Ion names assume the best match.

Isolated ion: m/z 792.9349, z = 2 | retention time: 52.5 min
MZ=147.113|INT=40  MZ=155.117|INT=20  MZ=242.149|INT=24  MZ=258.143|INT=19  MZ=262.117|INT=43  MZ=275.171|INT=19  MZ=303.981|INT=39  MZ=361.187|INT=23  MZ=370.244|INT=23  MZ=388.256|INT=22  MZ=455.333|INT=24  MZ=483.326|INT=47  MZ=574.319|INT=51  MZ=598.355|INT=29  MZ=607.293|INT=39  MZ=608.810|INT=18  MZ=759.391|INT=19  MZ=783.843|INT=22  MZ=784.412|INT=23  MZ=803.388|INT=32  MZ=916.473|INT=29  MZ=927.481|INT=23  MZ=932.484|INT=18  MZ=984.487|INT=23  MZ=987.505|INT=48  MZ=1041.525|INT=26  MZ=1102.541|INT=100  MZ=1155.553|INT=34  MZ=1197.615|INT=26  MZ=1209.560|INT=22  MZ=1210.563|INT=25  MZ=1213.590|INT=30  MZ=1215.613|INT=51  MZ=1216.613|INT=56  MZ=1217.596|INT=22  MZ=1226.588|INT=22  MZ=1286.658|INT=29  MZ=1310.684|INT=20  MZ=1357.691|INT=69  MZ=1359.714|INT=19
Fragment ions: 147.11 (y1); 275.17 (y2); 388.26 (y3); 574.32 (y5); 803.39 (y7); 916.47 (y8); 987.51 (y9); 1102.54 (y10); 1215.61 (y11); 1286.66 (y12); 1357.69 (y13); 370.24 (b4); 483.33 (b5); 598.36 (b6); 1197.62 (b12); 1310.68 (b13); 258.14 (y2-NH3); 455.33 (a5); 784.41 (prec-NH3++); 242.15 (internal-LQ); 1216.61 (y11 13C)
Suggested sequence: KVAAIDALNDGELQK (high)
Mods: none
Formula: C68H117N19O24
Calculated mass: 1583.8519 Da
Error: +2.1 ppm
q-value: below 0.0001
Protein: Heat shock 70kD protein binding protein (ST13, A7E3S8)
Residues: 118-132
Residues the ladder does not order: K1-V2, N9-D10, G11-E12

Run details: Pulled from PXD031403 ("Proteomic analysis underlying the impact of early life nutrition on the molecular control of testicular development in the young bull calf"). Source organism: Bos taurus. Proteins were subjected to digestion with trypsin. Instrument = Q Exactive; fragmentation = HCD.